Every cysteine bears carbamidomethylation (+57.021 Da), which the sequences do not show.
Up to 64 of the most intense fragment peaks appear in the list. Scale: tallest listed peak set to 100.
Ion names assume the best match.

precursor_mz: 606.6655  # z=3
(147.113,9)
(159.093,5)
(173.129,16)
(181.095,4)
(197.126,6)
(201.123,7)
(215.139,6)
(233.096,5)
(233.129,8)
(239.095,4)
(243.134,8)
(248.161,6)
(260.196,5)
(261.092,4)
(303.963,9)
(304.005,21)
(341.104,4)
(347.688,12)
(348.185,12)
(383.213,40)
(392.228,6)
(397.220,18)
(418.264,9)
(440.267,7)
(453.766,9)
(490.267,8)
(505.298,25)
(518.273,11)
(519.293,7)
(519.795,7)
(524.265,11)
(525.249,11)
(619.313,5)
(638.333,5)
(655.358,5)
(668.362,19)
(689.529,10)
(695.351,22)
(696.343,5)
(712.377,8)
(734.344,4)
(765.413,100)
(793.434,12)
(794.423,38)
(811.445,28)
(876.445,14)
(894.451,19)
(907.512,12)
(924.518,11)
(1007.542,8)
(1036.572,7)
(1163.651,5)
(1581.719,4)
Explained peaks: 147.11 = y1 +K, 248.16 = y2 +T, 418.26 = y4 +GL, 505.30 = y5 +S, 668.36 = y6 +Y, 765.41 = y7 +P, 383.21 = y7^2, 894.45 = y8 +E, 1007.54 = y9 +I, 1163.65 = y11 +GV, 655.36 = b5, 712.38 = b6 +G, 811.45 = b7 +V, 924.52 = b8 +I, 201.12 = y4-17^2, 876.45 = y8-18, 524.27 = b4-18, 525.25 = b4-17, 638.33 = b5-17, 695.35 = b6-17, 347.69 = b6-18^2, 348.19 = b6-17^2, 793.43 = b7-18, 794.42 = b7-17, 397.22 = b7-18^2, 907.51 = b8-17, 453.77 = b8-18^2, 215.14 = int(LT), 243.13 = int(IE), 619.31 = int(PYSGLT)
Top hit: QLYHLGVIEPYSGLTK (0.99)
Mods: none
Calculated mass: 1816.9723 Da
Mass error: +1.3 ppm
Share of listed intensity explained: 75%
Bonds covered: 10 of 15
Taxon: Bos taurus

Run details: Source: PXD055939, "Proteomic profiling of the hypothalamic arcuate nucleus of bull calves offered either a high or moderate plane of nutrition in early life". The material is from Bos taurus. Sample conditions: material: hypothalamic arcuate nucleus. Peptides were produced with trypsin as the protease. Recorded with HCD fragmentation (instrument: Q Exactive HF).